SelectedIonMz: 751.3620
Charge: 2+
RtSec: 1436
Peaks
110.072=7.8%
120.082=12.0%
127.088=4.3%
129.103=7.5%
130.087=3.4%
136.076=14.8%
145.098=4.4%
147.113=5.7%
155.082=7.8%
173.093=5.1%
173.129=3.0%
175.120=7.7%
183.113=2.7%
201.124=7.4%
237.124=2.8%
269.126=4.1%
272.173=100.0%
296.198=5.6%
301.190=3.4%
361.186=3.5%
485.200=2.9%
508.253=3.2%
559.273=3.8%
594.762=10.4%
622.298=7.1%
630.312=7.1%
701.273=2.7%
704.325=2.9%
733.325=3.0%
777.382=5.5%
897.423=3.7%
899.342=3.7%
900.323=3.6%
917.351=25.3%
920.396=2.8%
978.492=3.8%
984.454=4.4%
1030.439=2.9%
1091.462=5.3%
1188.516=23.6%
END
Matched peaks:
* 175.120 = y1 +R
* 272.173 = y2 +P
* 704.325 = y6
* 920.396 = y8 +SE
* 1091.462 = y10 +GN
* 1188.516 = y11 +P
* 594.762 = y11 2+
* 201.124 = b2 +IS
* 183.113 = b2-H2O
* 296.198 = b3-H2O
* 173.129 = a2
* 127.088 = int(PG-CO)
* 155.082 = int(PG)
* 269.126 = int(PGN)
* 485.200 = int(PGNSE)
Sequence: ISIPGNSETDTDPR - confident
Molecular formula: C61H100N18O26
Error: +2.5 ppm
Cleavages seen: 7 of 13
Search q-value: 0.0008
From protein: Adhesion G protein-coupled receptor F5 (ADGRF5, A0A9L0TRV1)
Location: 410-423
Taxon: Equus caballus
Residues whose order the peaks leave open: I1-S2, G5-N6, S7-E8, T9-D12

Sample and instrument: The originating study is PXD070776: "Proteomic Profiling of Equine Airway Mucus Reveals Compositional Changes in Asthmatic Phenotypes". This sample is of Equus caballus origin. The study asks how the protein composition of airway mucus changes in equine asthma. Mucus was isolated from bronchoalveolar lavage fluid of healthy horses and of horses with mild to moderate or severe asthma, mostly in technical triplicate, and quantified by label-free proteomics. Recorded for this sample: material: airway mucus from bronchoalveolar lavage fluid; extract: Alcian Blue precipitated mucus pellet, FASP tryptic digest. The digest was prepared with trypsin. MS instrument: Q Exactive HF | fragmentation: HCD.